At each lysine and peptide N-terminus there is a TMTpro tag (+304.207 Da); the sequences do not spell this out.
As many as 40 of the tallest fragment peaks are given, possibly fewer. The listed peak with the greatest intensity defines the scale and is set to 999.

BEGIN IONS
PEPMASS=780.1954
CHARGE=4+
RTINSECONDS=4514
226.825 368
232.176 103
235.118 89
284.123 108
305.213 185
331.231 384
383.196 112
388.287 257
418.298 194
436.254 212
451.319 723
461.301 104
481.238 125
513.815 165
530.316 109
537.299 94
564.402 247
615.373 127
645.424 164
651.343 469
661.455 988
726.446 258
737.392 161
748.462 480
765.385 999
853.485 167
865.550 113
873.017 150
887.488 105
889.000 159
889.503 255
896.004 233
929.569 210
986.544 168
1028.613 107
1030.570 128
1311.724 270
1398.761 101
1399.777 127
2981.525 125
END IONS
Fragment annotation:
- 451.319: y_1
- 726.446: y_3
- 530.316: y_6++
- 418.298: b_1
- 615.373: b_5++
- 853.485: b_9++
- 889.000: b_10++
- 305.213: cleaved tag
- 889.503: b_10++ isotope
Leading candidate: IYTKDISFEAPNAPHVFQK
Certainty: 0.90
Close rivals: none close
Calculated monoisotopic mass: 3116.7480 Da
Error: +1.4 ppm
Share of listed intensity explained: 23%
Backbone bonds with an ion: 7 of 18

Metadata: The protease here was trypsin. Acquired on Orbitrap Fusion Lumos.